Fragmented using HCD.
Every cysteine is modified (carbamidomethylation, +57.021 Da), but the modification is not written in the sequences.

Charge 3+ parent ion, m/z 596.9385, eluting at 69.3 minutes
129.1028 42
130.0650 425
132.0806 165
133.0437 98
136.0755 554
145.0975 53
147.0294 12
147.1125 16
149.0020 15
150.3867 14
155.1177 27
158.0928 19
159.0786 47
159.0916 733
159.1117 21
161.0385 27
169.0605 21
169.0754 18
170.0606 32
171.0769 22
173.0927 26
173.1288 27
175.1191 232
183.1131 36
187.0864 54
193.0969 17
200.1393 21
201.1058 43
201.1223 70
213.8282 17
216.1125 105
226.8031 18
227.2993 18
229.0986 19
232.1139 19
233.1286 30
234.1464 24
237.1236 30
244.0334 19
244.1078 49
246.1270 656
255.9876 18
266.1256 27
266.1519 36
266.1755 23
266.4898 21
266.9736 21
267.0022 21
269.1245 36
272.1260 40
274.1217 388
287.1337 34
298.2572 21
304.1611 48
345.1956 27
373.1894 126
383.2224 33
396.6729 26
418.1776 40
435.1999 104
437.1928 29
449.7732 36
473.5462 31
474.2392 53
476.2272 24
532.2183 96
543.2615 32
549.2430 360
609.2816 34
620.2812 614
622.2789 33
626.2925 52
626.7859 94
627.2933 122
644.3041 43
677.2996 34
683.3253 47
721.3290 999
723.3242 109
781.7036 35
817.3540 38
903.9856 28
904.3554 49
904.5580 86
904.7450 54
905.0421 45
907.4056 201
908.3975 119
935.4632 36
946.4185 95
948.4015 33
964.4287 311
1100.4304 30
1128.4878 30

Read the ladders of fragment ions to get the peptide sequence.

At charge 3+, a precursor m/z of 596.9385 gives a neutral mass of 1787.794 Da.

y series from the C-terminal end, starting value H2O + H+ (19.018):
y1 175.1191: +156.1013 = R
y2 304.1611: +129.0420 = E
y3 435.1999: +131.0388 = M
y4 549.2430: +114.0431 = N
y5 620.2812: +71.0382 = A
y6 721.3290: +101.0478 = T
y7 907.4056: +186.0766 = W
y8 964.4287: +57.0231 = G
From the last y ion to the intact peptide (MH+): 824.37 = an unassigned stretch

Series: b; read from: N-terminus; start: a proton (1.007):
b2 274.1217: +273.1144 = a gap, perhaps C(+57.02) + L/I, or S + W
b3 373.1894: +99.0677 = V
b4 474.2392: +101.0498 = T

Joining the ladders at b 474.2392 and y 964.4287: 351.14 = an unassigned stretch

Sequence with mass gaps: [273.1144]VT[351.14]GWTANMER.

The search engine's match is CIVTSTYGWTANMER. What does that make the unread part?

C[+57.0215]I weighs 273.115, for the gap of 273.1144.
STY weighs 351.143, for the gap of 351.14.
The whole peptide comes to 1787.797 Da, against 1787.794 measured.

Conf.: 0.99
Matched peaks: a1 133.0437, imm. Y 136.0755, int TA-CO 145.0975, y1-NH3 158.0928, imm. W 159.0916, int TA 173.0927, int VT-CO 173.1288, y1 175.1191, int VT-H2O 183.1131, int VT 201.1223, int GW-CO 216.1125, int GW 244.1078, a2 246.1270, b2 274.1217, y2-NH3 287.1337, y2 304.1611, a3 345.1956, b3 373.1894, y3-NH3 418.1776, y3 435.1999, b4 474.2392, y4-NH3 532.2183, b5-H2O 543.2615, y4 549.2430, y5 620.2812, b6-H2O 644.3041, y6 721.3290, y7 907.4056, y8-H2O 946.4185, y8 964.4287